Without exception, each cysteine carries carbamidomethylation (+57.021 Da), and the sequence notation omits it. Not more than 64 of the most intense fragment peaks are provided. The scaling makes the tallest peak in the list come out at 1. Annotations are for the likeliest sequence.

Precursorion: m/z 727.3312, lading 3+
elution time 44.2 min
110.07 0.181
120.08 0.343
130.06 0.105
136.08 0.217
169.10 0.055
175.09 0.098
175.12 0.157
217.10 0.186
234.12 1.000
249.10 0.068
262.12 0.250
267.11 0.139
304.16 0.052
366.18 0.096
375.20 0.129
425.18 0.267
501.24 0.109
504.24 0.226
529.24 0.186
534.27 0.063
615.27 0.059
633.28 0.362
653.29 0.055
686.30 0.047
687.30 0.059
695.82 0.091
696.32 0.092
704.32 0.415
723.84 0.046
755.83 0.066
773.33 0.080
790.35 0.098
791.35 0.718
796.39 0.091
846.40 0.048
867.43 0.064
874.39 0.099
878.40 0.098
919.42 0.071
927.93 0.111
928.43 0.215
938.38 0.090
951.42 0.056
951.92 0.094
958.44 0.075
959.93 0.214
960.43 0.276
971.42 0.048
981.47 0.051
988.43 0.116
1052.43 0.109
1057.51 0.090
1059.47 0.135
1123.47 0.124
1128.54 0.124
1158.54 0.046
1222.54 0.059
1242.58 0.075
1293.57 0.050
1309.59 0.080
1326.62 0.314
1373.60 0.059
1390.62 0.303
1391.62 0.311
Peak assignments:
mz,ion
175.12,y1 +R
304.16,y2 +E
375.20,y3 +A
504.24,y4 +E
633.28,y5 +E
704.32,y6 +A
791.35,y7 +S
938.38,y8 +M(+15.99)
1052.43,y9 +N
1123.47,y10 +A
1222.54,y11 +V
1293.57,y12 +A
1390.62,y13 +P
695.82,y13++
878.40,y16++ +VEH
959.93,y17++ +Y
262.12,b2 +NF
425.18,b3 +Y
653.29,b5 +VE
790.35,b6 +H
958.44,b8 +PA
1057.51,b9 +V
1128.54,b10 +A
1242.58,b11 +N
615.27,y5-H2O
874.39,y8-CH4SO
988.43,y9-CH4SO
1059.47,y10-CH4SO
1158.54,y11-CH4SO
1326.62,y13-CH4SO
1373.60,y13-NH3
755.83,y14-NH3++
846.40,y16-CH4SO++
927.93,y17-CH4SO++
951.42,y17-NH3++
234.12,a2
169.10,internal PA
249.10,internal EH-H2O
267.11,internal EH
366.18,internal VEH
529.24,internal YVEH
110.07,imm. H
120.08,imm. F
136.08,imm. Y
696.32,y13++ isotope
928.43,y17-CH4SO++ isotope
951.92,y17-NH3++ isotope
960.43,y17++ isotope
1391.62,y13 isotope
Top hit: NFYVEHPAVANM(+15.99)SAEEAER
P(correct): 99%
Lower-ranked matches: none
Formula: C93H138N26O33S | Calculated monoisotopic mass: 2178.9640 Da | Precursor mass error: +3.5 ppm | Matched intensity: 88% | Bond coverage: 16 of 18 | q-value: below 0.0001 | From protein: RNA helicase (DDX17, S8EZK1) | Protein's organism: Toxoplasma gondii | Precursor neutral mass: 2178.972 Da

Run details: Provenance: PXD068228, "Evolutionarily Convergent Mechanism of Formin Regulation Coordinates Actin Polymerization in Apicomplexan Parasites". Sample source (organism): Toxoplasma gondii ME49. Conditions of this sample: strain: ME49; extract: in-gel tryptic digest. Digestion of the proteins employed trypsin. The spectra were recorded on Orbitrap Eclipse.